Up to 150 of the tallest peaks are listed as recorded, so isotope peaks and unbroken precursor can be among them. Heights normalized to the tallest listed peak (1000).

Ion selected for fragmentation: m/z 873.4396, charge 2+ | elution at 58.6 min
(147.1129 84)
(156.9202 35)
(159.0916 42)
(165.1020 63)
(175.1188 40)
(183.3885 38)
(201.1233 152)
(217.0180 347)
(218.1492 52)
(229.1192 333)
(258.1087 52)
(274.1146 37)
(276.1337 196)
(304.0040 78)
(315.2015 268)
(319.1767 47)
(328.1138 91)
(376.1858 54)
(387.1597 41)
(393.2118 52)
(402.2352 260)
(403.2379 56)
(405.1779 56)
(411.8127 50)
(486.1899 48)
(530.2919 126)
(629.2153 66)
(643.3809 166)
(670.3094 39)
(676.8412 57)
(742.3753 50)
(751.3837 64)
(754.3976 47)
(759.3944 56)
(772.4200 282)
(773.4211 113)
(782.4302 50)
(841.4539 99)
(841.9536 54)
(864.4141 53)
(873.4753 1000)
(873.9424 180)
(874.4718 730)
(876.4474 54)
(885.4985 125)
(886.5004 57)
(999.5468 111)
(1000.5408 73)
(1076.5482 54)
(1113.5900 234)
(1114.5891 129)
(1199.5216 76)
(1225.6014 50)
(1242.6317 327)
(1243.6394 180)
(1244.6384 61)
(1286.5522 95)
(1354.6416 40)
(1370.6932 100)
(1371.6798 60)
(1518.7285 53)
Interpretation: VEFQENNIELQSPAK (confidence 0.99)
Chemical formula: C76H120N20O27 | Precursor mass error: +0.8 ppm | Intensity explained: 49% | Protein match: A-kinase anchoring protein 12 (AKAP12, A0A3Q1MSB2) | Position in protein: 1275-1289 | Organism: Bos taurus | Neutral mass: 1744.865 Da | Residues whose order the peaks leave open: V1-E2
Marked peaks:
y1	147.1129
a2	201.1233
y2	218.1492
b2	229.1192
int. QE	258.1087
int. FQ	276.1337
y3	315.2015
b3	376.1858
y4	402.2352
y4 isotope	403.2379
int. EFQ	405.1779
y5	530.2919
y6	643.3809
y12-H2O^2+	676.8412
y7-H2O	754.3976
y13^2+	759.3944
y7	772.4200
y7 isotope	773.4211
y8	885.4985
y8 isotope	886.5004
y9	999.5468
y10	1113.5900
y10 isotope	1114.5891
y11-NH3	1225.6014
y11	1242.6317
y11 isotope	1243.6394
y11 2nd isotope	1244.6384
y12	1370.6932

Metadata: Sample species: Bos taurus. Conditions of this sample: material: testes parenchyma. The protease here was trypsin. Mass spectrometer: Q Exactive. Fragmentation method: HCD.